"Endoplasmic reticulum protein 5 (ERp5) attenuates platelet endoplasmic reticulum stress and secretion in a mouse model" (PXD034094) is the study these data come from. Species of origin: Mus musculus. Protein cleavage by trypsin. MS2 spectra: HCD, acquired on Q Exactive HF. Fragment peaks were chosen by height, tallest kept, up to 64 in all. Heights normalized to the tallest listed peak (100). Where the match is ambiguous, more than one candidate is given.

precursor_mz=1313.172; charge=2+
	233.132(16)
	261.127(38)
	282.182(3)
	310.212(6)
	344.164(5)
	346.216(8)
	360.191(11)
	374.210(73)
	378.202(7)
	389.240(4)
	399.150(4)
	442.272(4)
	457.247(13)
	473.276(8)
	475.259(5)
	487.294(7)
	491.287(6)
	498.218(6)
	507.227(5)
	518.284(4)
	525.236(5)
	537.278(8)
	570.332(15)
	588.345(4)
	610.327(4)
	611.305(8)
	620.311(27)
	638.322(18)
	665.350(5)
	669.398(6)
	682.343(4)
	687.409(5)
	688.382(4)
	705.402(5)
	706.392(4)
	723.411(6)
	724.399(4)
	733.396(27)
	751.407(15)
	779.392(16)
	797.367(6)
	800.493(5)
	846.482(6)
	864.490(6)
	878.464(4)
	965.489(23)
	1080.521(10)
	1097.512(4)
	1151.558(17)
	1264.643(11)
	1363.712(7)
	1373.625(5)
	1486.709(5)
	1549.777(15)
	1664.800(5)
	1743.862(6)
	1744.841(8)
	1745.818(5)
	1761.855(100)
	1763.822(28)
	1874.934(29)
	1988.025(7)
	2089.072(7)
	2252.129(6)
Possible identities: {"M(ox)LIYTILPDGEVIADSVNFEIEK": "99%"}
Modified residues: oxidation on M1 | Calculated monoisotopic mass: 2624.3295 Da | Matched intensity: 80% | Backbone bonds with an ion: 18 of 22 | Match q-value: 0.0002 | Residues the ladder does not order: M1-L2, G10-E11, I21-K23
Annotated peaks: a2 (233.13) | b2 (261.13) | b3-64 (310.21) | a3 (346.22) | int(IYT-18) (360.19) | b3 (374.21) | int(IYT) (378.20) | y3 (389.24) | int(PDGE) (399.15) | b4-64 (473.28) | int(LIYT) (491.29) | int(PDGEV) (498.22) | y4 (518.28) | b4 (537.28) | a5 (610.33) | int(PDGEVI) (611.31) | b5-18 (620.31) | b5 (638.32) | y5 (665.35) | b6-64 (687.41) | a6 (723.41) | b6-18 (733.40) | b6 (751.41) | y6 (779.39) | b7-64 (800.49) | b7-18 (846.48) | b7 (864.49) | y7 (878.46) | y8 (965.49) | y9 (1080.52) | y10 (1151.56) | y11 (1264.64) | y12 (1363.71) | y14 (1549.78) | y15 (1664.80) | y16-17 (1744.84) | y16 (1761.86) | y17 (1874.93) | y18 (1988.03) | y19 (2089.07) | y20 (2252.13)